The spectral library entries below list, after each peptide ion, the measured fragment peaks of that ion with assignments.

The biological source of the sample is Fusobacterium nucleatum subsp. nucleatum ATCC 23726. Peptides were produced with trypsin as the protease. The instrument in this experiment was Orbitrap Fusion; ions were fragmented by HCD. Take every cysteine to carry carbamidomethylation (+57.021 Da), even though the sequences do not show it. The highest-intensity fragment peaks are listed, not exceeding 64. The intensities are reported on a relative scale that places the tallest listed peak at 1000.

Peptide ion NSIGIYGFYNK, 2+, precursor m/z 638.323
120.081: 1000 F immonium
129.066: 137
129.102: 891 y1-18
130.086: 272 y1-17
136.076: 559 Y immonium
141.102: 162
143.118: 197 int. IG-28
147.113: 474 y1
157.061: 260
169.097: 273
169.134: 153
171.113: 194 int. IG
173.129: 206 int. SI-28
173.450: 426
174.087: 665 a2
184.072: 321 b2-18
185.165: 469
186.124: 641
199.181: 270
201.124: 195 int. SI
202.082: 808 b2
204.135: 320
213.160: 550
214.119: 166
221.093: 122 int. YG
226.119: 267
233.132: 250
233.165: 174
238.119: 254
244.130: 207 y2-17
251.151: 122
258.145: 218 int. SIG
261.157: 638 y2
269.161: 189
270.145: 188
276.156: 116
278.114: 176 int. YN
279.146: 198
280.130: 129
284.197: 165 int. IGI
297.156: 602 b3-18
298.140: 231 b3-17
301.187: 122
315.167: 422 b3
317.219: 178
326.245: 187
368.161: 382 int. YGF
372.188: 175 b4
391.198: 132 int. GIYG
424.220: 542 y3
425.183: 157 int. FYN
510.271: 170
538.267: 123
571.288: 246 y4
628.310: 463 y5
738.379: 204
791.374: 699 y6
839.427: 326
904.459: 138 y7
952.511: 124
961.479: 618 y8
1013.496: 149
1074.563: 135 y9
1090.577: 127
Estimated confidence: near certain, 99%

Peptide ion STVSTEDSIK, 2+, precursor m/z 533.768
116.071: 294
129.102: 467 y1-18
130.086: 162 y1-17
131.081: 57
136.076: 95
143.082: 263
147.113: 394 y1
159.076: 206
159.113: 53 int. VS-28
161.092: 371 a2
171.077: 236 b2-18
173.129: 153 int. TV-28
173.453: 217
175.119: 90
183.113: 79 int. TV-18
185.056: 53
187.108: 64 int. VS
189.087: 388 b2
201.124: 52 int. TV
202.082: 79
204.134: 49
213.124: 57
230.077: 148
230.114: 52
242.150: 61
242.187: 52 y2-18
246.127: 325
251.150: 71
260.197: 396 y2
270.145: 241 b3-18
274.122: 499
303.214: 62
305.183: 51
314.099: 64
347.230: 231 y3
359.121: 66
359.212: 54
387.207: 159
409.730: 57
415.147: 59
416.299: 85
433.157: 106 int. STED
451.267: 56
462.257: 199 y4
502.179: 96
516.284: 103
520.189: 91
579.363: 174
591.302: 118 y5
601.249: 53
615.264: 49
690.394: 61
692.349: 286 y6
707.422: 162
737.418: 81
761.370: 66 y7-18
779.380: 1000 y7
836.463: 119
838.467: 113
840.402: 82
860.436: 60 y8-18
878.448: 401 y8
952.491: 51
961.476: 49 y9-18
Estimated confidence: near certain, 99%

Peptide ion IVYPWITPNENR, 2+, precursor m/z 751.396
129.102: 108
130.087: 61
136.076: 574 Y immonium
147.113: 142
157.134: 59
159.092: 199 W immonium
175.119: 143 y1
183.150: 126
185.165: 554 a2
187.144: 67 int. IT-28
199.181: 159
211.145: 79
212.103: 149 int. PN
213.160: 525 b2
215.139: 120 int. IT
223.108: 388
227.176: 80
228.135: 59
230.078: 67
233.129: 112 int. YP-28
242.150: 73
243.134: 94
246.157: 162
251.103: 228
256.145: 447 int. PW-28
261.124: 100 int. YP
272.176: 112
280.166: 58
284.140: 777 int. PW
289.163: 189 y2
325.188: 57
357.251: 273
397.224: 178 int. PWI
433.773: 92
442.258: 160
444.282: 60
447.204: 104 int. YPW
456.284: 81
459.284: 71
501.304: 178
563.787: 102 y9(2+)
570.353: 145
612.276: 150 y5-17
616.332: 108
629.302: 732 y5
639.289: 75
681.385: 67
686.324: 197
713.324: 70 y6-17
715.401: 117
730.349: 912 y6
759.329: 70
781.449: 62
814.469: 118
843.434: 1000 y7
892.480: 61
927.554: 63
1008.501: 68
1028.601: 64
1029.512: 506 y8
1082.540: 66
1126.565: 979 y9
1129.649: 111
1289.630: 142 y10
Estimated confidence: near certain, 99%

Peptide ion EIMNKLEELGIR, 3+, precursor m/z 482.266
129.066: 263
129.102: 671
130.086: 152
136.076: 78
143.118: 145 int. LG-28
147.113: 262
158.092: 101 y1-17
166.061: 67
169.134: 88
171.113: 75 int. LG
173.129: 67
175.119: 450 y1
197.129: 835
201.069: 106
209.092: 202
215.139: 795 a2
225.124: 92 b2-18
226.119: 369
234.124: 89
242.187: 69 int. KL
243.134: 172 b2
243.146: 182 int. NK
245.077: 112
246.091: 151 int. MN
247.075: 136
251.151: 327
259.093: 137 int. EE
260.197: 262
288.204: 83 y2
310.188: 86
328.198: 140 y3-17
339.203: 68
345.225: 841 y3
350.219: 129
356.230: 83 int. NKL
357.160: 188
371.230: 110 int. KLE
372.177: 146 int. LEE
376.118: 179
441.283: 75 y4-17
458.309: 657 y4
465.246: 85
479.291: 132 y8(2+)
484.282: 95
487.271: 101 int. IMNK
503.328: 70
504.268: 147
569.341: 114 y5-18
581.276: 72
587.352: 600 y5
613.357: 65
614.360: 77
631.367: 97
632.371: 181
635.308: 182
677.326: 102
693.376: 84
698.384: 203 y6-18
711.387: 146 b6-18
716.395: 1000 y6
811.468: 81 y7-18
829.479: 973 y7
957.574: 173 y8
1071.617: 72 y9
Estimated confidence: near certain, 99%